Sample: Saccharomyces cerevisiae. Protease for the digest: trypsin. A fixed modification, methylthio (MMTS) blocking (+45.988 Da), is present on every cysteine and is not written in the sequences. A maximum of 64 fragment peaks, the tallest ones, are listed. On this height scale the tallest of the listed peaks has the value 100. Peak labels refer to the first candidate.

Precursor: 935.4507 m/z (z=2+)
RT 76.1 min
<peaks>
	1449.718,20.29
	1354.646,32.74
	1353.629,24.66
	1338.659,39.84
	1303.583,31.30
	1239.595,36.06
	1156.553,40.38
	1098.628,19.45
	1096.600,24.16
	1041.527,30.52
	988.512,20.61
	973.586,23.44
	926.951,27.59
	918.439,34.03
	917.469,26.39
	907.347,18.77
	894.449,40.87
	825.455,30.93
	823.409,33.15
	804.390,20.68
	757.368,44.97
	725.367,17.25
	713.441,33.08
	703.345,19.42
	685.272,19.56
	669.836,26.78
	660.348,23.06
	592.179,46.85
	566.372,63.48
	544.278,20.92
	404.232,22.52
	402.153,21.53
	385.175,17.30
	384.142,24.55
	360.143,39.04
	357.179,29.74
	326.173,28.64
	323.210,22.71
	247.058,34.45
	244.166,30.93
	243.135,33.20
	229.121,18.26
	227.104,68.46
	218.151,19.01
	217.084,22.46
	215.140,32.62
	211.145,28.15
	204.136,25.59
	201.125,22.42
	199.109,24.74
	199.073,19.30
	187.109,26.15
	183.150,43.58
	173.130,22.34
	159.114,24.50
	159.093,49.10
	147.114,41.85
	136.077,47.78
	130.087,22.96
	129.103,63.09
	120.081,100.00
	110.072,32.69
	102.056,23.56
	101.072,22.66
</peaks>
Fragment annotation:
* 147.114 = y1
* 218.151 = y2
* 404.232 = y3
* 660.348 = y5
* 823.409 = y6
* 894.449 = y7
* 1041.527 = y8
* 1156.553 = y9
* 1303.583 = y10
* 757.368 = y12++
* 243.135 = b2
* 357.179 = b3
* 129.103 = y1-H2O
* 130.087 = y1-NH3
* 201.125 = y2-NH3
* 1449.718 = y12-CH4SO
* 725.367 = y12-CH4SO++
* 215.140 = a2
* 101.072 = imm. Q
* 102.056 = imm. E
* 120.081 = imm. F
* 136.077 = imm. Y
* 159.093 = imm. W
Possible identities:
1. IENPLM[Oxidation]DFAYQQWAK | probable, 90%
Molecular formula: C86H124N20O25S | Calculated mass: 1868.8767 Da | Error: +5.4 ppm | Matched intensity: 41% | Organism: Saccharomyces cerevisiae | Observed mass: 1868.887 Da | Stretches of unproven order: I1-E2, P4-L5